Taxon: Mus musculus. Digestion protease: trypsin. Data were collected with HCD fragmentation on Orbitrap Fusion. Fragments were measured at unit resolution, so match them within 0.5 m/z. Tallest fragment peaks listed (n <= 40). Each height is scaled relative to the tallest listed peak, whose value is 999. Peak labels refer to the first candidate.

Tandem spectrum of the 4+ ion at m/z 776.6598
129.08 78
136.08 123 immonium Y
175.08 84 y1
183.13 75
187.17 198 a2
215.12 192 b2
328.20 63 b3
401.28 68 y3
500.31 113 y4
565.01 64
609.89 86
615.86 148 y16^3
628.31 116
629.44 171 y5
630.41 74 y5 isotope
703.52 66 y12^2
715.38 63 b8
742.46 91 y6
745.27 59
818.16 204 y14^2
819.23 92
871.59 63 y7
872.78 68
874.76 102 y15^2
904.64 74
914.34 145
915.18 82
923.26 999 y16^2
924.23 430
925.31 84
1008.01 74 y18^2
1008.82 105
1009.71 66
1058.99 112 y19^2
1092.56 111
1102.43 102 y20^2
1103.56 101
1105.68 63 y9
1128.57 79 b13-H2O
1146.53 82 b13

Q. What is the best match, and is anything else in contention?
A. TLLTGDGGGESTGLPLTQGKDAYELEVLLR (99%)

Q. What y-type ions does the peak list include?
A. y1, y3, y4, y5, y6, y7, y9, y12, y14, y15, y16, y18, y19 and y20.

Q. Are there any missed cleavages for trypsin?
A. 1 in total, after K20.